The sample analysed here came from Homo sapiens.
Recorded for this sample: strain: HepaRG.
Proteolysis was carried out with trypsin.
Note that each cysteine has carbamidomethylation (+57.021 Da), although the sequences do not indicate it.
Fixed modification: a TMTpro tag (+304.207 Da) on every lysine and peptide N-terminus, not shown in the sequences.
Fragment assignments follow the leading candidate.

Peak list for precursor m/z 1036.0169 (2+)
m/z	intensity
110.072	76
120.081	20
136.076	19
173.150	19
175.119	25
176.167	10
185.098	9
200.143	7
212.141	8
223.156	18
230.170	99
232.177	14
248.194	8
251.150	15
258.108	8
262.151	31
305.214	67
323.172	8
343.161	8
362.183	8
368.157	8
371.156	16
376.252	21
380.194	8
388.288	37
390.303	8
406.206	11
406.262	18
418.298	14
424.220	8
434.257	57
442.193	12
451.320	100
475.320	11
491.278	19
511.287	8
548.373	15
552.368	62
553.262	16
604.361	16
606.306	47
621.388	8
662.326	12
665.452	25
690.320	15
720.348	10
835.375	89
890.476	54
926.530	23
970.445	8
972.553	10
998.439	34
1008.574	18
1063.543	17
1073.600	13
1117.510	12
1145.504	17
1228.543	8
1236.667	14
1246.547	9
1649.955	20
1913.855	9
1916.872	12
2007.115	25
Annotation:
451.320	y1
552.368	y2
665.452	y3
926.530	y5
1073.600	y6
1236.667	y7
434.257	b1
491.278	b2
606.306	b3
720.348	b4
835.375	b5
998.439	b6
1145.504	b7
1246.547	b8
1228.543	b8-H2O
406.262	a1
970.445	a6
1117.510	a7
120.081	immonium F
136.076	immonium Y
305.214	intact tag
Peptide call: EGDNDYFTCITK
Certainty: near certain
PTMs: only the fixed ones | Formula: C78[13C]14H141N17[15N]4O30S | Calculated monoisotopic mass: 2070.0225 Da | Precursor mass error: -1.6 ppm | Explained intensity: 46% | Bonds covered: 11 of 11 | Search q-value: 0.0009 | Protein match: DnaJ homolog subfamily C member 2 (DNAJC2, Q99543) | Position in protein: 132-143 | Protein's organism: Homo sapiens | Observed mass: 2070.019 Da | Order taken from the database: none